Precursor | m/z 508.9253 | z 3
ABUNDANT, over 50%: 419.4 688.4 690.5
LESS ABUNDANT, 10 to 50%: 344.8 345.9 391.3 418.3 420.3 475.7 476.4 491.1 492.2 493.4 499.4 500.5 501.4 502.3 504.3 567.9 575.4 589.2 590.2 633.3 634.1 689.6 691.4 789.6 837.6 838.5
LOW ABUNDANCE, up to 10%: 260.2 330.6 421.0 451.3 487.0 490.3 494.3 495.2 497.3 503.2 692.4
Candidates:
* KETDDVFDALMLK (99%)
PTMs: none; Theoretical neutral mass: 1523.7541 Da; Precursor error: -0.0 ppm; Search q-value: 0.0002; Protein match: Grainyhead-like protein 2 homolog (GRHL2, Q6ISB3); Residues: 544-556; Organism: Homo sapiens; Neutral mass: 1523.754 Da; Stretches of unproven order: K1-D5, L12-K13
Fragment assignments:
y2	260.2
b6^2+	344.8
y3	391.3
b7^2+	418.3
y7^2+	419.4
b8^2+	475.7
y4	504.3
b10^2+	567.9
y5	575.4
b5	589.2
b5 M+1	590.2
b6	688.4
y6	690.5
y6 M+1	691.4
y7	837.6
y7 M+1	838.5

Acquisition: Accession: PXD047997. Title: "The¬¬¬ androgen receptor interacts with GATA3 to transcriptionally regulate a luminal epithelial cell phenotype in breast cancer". Biological source: Homo sapiens. Experimental condition: material: breast cancer cell line chromatin; extract: chromatin immunoprecipitation (RIME). For digestion, trypsin was used. The measurements used LTQ Orbitrap Velos as the mass spectrometer and CID for fragmentation. Expect fragment mass errors of up to 0.5 m/z.